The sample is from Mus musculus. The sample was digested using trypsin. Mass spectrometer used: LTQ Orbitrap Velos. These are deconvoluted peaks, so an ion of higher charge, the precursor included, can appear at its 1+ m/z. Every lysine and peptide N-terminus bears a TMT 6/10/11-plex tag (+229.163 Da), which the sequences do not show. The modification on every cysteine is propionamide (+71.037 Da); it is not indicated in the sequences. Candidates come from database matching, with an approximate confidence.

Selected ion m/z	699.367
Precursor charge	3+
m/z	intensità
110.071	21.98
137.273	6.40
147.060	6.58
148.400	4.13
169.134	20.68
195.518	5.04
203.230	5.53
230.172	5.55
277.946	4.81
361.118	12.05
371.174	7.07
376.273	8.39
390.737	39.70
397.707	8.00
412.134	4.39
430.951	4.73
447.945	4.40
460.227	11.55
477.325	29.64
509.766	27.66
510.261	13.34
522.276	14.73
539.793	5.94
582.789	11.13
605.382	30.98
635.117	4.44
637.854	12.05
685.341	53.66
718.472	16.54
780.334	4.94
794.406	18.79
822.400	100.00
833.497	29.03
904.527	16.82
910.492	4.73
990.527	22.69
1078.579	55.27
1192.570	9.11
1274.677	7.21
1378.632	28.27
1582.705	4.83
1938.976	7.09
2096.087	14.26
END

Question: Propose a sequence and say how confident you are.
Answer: {"YEYHPVCADLQTK": 0.99}

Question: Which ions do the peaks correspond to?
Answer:
y1	376.273
y2	477.325
y3	605.382
y4	718.472
y5	833.497
y6	904.527
y7	1078.579
y7^2+	539.793
y9^2+	637.854
b2	522.276
b3	685.341
b4	822.400
b5^2+	460.227
b6^2+	509.766
b7	1192.570
b9	1378.632
a4	794.406
parent	2096.087
int. CAD	361.118
int. PVC	371.174
Imm-H	110.071
whole tag	230.172

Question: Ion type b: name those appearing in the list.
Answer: b2, b3, b4, b5, b6, b7 and b9.

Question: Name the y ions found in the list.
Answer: y1, y2, y3, y4, y5, y6, y7 and y9.

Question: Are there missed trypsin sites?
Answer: No.